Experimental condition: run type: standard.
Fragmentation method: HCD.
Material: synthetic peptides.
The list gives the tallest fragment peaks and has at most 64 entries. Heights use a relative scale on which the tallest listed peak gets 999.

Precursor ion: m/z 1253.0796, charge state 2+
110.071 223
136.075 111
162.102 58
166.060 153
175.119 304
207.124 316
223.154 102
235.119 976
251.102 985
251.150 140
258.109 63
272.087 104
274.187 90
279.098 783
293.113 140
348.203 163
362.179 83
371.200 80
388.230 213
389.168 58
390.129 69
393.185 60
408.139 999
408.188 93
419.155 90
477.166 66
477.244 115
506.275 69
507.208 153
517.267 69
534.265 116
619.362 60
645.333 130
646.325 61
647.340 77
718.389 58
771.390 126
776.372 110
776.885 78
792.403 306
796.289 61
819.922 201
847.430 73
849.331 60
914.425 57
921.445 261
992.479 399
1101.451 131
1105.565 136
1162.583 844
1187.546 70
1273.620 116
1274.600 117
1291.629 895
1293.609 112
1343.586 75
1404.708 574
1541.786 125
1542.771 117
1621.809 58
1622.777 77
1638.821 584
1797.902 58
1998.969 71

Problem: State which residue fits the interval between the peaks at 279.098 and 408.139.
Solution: For a gap of 129.041, the match is glutamate (E), with residue mass 129.043.

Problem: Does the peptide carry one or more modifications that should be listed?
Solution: None to report.

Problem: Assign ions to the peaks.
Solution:
- H immonium, 110.071
- Y immonium, 136.075
- y1, 175.119
- int(PH-CO), 207.124
- int(HL-CO), 223.154
- int(PH), 235.119
- a2, 251.102
- int(HL), 251.150
- int(QE), 258.109
- y2, 274.187
- b2, 279.098
- int(YE), 293.113
- int(PHL), 348.203
- y3-NH3, 371.200
- y3, 388.230
- int(VSDS), 389.168
- b3-H2O, 390.129
- int(SAPH), 393.185
- b3, 408.139
- int(PHLE), 477.244
- b4, 507.208
- y4, 517.267
- int(PHLEG), 534.265
- y5, 645.333
- y11++, 646.325
- y13++, 771.390
- y6, 792.403
- b7, 796.289
- y14++, 819.922
- b8-H2O, 849.331
- y7, 921.445
- y8, 992.479
- b10, 1101.451
- y9, 1105.565
- y10, 1162.583
- y11-H2O, 1273.620
- y11-NH3, 1274.600
- y11, 1291.629
- b12, 1343.586
- y12, 1404.708
- y13, 1541.786
- y14-NH3, 1621.809
- y14, 1638.821
- y18, 1998.969

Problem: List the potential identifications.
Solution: DYEVSDSAPHLEGLAEFQENVR, 0.99

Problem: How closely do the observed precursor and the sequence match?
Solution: The expected m/z is 1253.0801, making the error -0.4 ppm.

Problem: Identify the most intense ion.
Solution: The peak at m/z 408.139 is assigned to b3, which represents the first 3 residues (DYE), charge 1+.